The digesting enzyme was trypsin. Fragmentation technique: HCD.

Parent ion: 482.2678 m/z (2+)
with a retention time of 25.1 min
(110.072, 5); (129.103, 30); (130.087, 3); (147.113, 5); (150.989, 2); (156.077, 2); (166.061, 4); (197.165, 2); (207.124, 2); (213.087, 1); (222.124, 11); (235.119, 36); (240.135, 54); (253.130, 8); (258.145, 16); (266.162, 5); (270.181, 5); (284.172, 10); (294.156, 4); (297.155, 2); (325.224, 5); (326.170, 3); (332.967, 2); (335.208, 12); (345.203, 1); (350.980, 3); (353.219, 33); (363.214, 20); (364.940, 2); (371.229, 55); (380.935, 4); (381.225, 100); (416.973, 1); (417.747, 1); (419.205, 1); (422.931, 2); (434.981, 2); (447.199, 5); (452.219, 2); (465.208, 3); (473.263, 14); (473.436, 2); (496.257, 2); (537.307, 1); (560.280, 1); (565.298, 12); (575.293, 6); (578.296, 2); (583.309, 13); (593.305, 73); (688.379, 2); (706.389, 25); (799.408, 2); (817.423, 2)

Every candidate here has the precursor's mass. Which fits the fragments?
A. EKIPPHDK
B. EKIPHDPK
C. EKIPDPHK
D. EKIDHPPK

Best fit: C
In terms of matched b and y ions, the counts are 9 for A, 9 for B, 12 for C and 8 for D.

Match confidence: secure, 99%
Peak identities: 110.072 -> Imm-H, 129.103 -> y1-H2O, 130.087 -> y1-NH3, 147.113 -> y1, 207.124 -> int. PH-CO, 213.087 -> int. PD, 235.119 -> int. PH, 240.135 -> b2-H2O, 258.145 -> b2, 266.162 -> y2-H2O, 284.172 -> y2, 297.155 -> y5(2+), 326.170 -> int. IPD, 353.219 -> b3-H2O, 363.214 -> y3-H2O, 371.229 -> b3, 381.225 -> y3, 417.747 -> y7(2+), 447.199 -> int. PDPH, 473.263 -> prec-H2O(2+), 496.257 -> y4, 565.298 -> b5-H2O, 575.293 -> y5-H2O, 583.309 -> b5, 593.305 -> y5, 688.379 -> y6-H2O, 706.389 -> y6, 799.408 -> b7-H2O, 817.423 -> b7